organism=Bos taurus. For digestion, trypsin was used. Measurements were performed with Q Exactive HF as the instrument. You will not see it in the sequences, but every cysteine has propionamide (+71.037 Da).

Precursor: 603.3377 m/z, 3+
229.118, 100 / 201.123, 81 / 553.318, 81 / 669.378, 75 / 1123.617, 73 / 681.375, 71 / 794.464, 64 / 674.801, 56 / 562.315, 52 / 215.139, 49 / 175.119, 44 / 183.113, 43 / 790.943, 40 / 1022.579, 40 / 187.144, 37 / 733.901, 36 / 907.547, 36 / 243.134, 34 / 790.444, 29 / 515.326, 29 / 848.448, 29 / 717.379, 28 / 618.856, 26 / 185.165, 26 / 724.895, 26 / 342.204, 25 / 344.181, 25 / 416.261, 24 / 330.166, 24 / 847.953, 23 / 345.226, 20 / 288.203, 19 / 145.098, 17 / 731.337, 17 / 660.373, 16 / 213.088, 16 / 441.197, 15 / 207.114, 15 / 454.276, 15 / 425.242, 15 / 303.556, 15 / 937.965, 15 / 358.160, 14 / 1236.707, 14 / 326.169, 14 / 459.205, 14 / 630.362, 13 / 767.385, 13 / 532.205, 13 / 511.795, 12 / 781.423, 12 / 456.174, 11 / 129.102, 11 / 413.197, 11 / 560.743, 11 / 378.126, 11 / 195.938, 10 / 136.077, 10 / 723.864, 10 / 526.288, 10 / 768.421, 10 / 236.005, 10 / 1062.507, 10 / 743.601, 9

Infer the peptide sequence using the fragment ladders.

Precursor: m/z 603.3377; charge: 3+; neutral mass: 1806.991 Da.

y series, C-terminal residue first, counted from water plus a proton (19.018):
y1 175.119: +156.101 = R
y2 288.203: +113.084 = L/I
y3 416.261: +128.058 = Q
y4 553.318: +137.057 = H
y5 681.375: +128.057 = Q
y6 794.464: +113.089 = L/I
y7 907.547: +113.083 = L/I
y8 1022.579: +115.032 = D
y9 1123.617: +101.038 = T
y10 1236.707: +113.090 = L/I
From the end of the y ladder to the whole peptide (MH+): 571.29 = a gap, left open

b series, N-terminal residue first, counted from a proton (1.007):
b2 229.118: +228.111 = a mass that would fit D + L/I, or E + V, or M + P
b3 342.204: +113.086 = L/I

From b 342.204, y 1236.707 and the neutral mass: 230.09 = a mass that would fit E + T, or M + V

Reading, N- to C-terminus: <228.111>L<230.09>LTDLLQHQLR (unresolved stretches are given as masses). Leu and Ile weigh the same, so both are written L.

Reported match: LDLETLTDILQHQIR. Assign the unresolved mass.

Gap 228.111 -> LD (228.111)
Gap 230.09 -> ET (230.090)
Calculated mass 1806.984 Da; observed 1806.991 Da.

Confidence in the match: secure, 99%
Fragment assignments:
175.12	y1
187.14	int. TL-CO
201.12	a2
215.14	int. TL
229.12	b2
243.13	int. LE
288.20	y2
326.17	int. LET-H2O
330.17	int. LTD
342.20	b3
344.18	int. LET
358.16	int. DLE
416.26	y3
454.28	y7(2+)
459.21	int. DLET
511.80	y8(2+)
553.32	y4
562.32	y9(2+)
618.86	y10(2+)
660.37	y11-H2O(2+)
669.38	y11(2+)
681.38	y5
724.90	y12-H2O(2+)
733.90	y12(2+)
768.42	b7-H2O
790.44	y13(2+)
790.94	y13(2+) isotope
794.46	y6
847.95	y14(2+)
848.45	y14(2+) isotope
907.55	y7
1022.58	y8
1123.62	y9
1236.71	y10